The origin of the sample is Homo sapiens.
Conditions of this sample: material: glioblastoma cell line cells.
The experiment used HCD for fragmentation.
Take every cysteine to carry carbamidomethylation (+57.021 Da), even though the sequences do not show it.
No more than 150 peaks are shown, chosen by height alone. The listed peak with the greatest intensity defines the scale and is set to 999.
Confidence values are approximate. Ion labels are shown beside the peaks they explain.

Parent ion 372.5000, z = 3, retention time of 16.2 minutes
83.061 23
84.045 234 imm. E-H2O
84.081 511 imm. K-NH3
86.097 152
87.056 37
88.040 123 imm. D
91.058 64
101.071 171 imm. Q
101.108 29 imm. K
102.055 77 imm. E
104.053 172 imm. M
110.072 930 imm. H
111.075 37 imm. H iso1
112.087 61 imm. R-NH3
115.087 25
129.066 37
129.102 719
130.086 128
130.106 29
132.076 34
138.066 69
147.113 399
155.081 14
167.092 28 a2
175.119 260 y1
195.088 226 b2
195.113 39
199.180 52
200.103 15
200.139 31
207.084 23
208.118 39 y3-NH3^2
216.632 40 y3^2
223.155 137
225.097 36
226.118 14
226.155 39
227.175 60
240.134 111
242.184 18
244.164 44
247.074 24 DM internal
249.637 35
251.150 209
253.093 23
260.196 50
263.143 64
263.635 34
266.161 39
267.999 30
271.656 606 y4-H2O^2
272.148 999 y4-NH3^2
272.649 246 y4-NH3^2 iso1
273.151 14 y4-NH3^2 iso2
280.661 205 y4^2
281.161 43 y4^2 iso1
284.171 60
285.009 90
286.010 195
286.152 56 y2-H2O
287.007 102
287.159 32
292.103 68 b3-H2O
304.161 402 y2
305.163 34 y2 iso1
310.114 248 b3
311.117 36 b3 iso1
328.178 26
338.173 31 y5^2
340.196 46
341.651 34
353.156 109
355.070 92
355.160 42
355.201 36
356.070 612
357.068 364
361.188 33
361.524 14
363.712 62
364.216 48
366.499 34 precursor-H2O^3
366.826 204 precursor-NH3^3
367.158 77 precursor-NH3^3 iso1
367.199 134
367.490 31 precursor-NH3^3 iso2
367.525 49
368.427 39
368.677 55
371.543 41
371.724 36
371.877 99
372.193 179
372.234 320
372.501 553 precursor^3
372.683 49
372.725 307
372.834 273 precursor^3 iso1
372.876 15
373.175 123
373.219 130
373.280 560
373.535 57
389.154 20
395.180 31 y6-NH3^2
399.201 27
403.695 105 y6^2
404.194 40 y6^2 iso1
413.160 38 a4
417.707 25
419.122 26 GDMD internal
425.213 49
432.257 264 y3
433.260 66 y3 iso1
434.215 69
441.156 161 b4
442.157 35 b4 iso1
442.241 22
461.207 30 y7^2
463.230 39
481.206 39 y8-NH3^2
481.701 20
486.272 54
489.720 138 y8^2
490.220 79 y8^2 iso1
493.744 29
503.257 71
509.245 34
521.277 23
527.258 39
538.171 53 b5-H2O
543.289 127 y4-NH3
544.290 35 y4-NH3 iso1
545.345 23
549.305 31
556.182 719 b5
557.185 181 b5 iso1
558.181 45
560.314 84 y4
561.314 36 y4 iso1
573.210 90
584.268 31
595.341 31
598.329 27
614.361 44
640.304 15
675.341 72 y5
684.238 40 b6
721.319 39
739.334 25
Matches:
* HGDMDQKER - near certain, 99%
Theoretical neutral mass: 1114.4826 Da; Precursor mass error: -3.9 ppm; Intensity explained: 55%; Bond coverage: 8 of 8; Stretches of unproven order: none